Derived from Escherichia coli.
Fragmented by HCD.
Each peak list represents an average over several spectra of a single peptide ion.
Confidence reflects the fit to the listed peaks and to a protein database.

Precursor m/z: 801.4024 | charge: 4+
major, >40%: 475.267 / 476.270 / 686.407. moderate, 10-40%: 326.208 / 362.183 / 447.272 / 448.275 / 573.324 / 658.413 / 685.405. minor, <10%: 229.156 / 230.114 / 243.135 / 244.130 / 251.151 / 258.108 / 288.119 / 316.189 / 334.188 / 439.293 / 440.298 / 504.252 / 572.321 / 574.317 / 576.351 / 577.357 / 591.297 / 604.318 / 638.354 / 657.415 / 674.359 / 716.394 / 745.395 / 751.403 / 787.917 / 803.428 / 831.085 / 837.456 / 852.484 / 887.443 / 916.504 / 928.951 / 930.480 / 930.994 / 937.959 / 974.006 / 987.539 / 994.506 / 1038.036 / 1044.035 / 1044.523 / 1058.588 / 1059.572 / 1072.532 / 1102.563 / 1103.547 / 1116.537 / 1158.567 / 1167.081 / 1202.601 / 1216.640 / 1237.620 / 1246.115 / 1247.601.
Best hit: LAGAHDFISELREGYNTIVGEQGAGLSGGQR (strong)
Chemical formula: C137H216N42O47
Calculated monoisotopic mass: 3201.5803 Da
Share of listed intensity explained: 7%
Cleavages seen: 10 of 30
Peak annotations: 504.252 y5, 674.359 y7, 745.395 y8, 831.085 y24+++, 887.443 b16++, 928.951 b17-H2O++, 930.480 y10, 937.959 b17++, 994.506 b18++, 1044.035 b19++, 1044.523 b19++ iso1, 1072.532 b20++, 1116.537 y12, 1237.620 y24-NH3++, 1246.115 y24++